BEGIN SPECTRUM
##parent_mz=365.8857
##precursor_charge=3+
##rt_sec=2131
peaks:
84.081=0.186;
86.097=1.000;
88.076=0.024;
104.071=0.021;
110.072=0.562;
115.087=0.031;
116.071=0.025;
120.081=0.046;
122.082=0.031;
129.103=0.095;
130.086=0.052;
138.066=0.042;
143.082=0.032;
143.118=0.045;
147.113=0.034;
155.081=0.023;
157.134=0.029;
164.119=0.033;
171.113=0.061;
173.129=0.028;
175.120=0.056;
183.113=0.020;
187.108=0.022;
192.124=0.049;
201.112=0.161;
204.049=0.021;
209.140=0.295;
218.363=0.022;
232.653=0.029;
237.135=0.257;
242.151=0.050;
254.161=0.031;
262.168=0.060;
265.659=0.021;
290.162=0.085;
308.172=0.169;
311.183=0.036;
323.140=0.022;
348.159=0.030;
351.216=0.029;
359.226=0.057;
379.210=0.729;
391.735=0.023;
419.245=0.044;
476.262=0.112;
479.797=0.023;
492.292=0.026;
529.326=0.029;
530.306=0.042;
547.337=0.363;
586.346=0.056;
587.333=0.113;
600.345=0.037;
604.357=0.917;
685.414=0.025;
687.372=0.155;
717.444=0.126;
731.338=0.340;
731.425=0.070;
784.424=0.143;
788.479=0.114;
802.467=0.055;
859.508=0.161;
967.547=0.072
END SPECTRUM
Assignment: HVAAIGPRFK, high, 99%
Calculated monoisotopic mass: 1094.6349 Da
Precursor mass error: +0.3 ppm
Share of listed intensity explained: 74%
Cleavages seen: 8 of 9
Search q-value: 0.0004
Order not shown by the fragments: P7-R8
Fragment annotation: 84.08 (K-NH3 immonium), 86.10 (L/I immonium), 110.07 (H immonium), 115.09 (internal AA-CO), 120.08 (F immonium), 129.10 (y1-H2O), 130.09 (y1-NH3), 143.08 (internal AA), 143.12 (internal VA-CO), 147.11 (y1), 155.08 (internal GP), 171.11 (internal VA), 209.14 (a2), 237.14 (b2), 242.15 (internal VAA), 254.16 (internal PR), 265.66 (y4-NH3^2), 290.16 (b3-H2O), 308.17 (b3), 311.18 (internal GPR), 351.22 (a4), 359.23 (y6^2), 379.21 (b4), 479.80 (y9^2), 492.29 (b5), 529.33 (y4-H2O), 530.31 (y4-NH3), 547.34 (y4), 587.33 (y5-NH3), 604.36 (y5), 717.44 (y6), 788.48 (y7), 802.47 (b8)

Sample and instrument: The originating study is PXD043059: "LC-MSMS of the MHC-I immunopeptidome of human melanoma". Organism: Homo sapiens. Sample details: extract: MHC class I immunoprecipitated peptides. Digestion protocol: none (no protease). The spectra were recorded on orbitrap.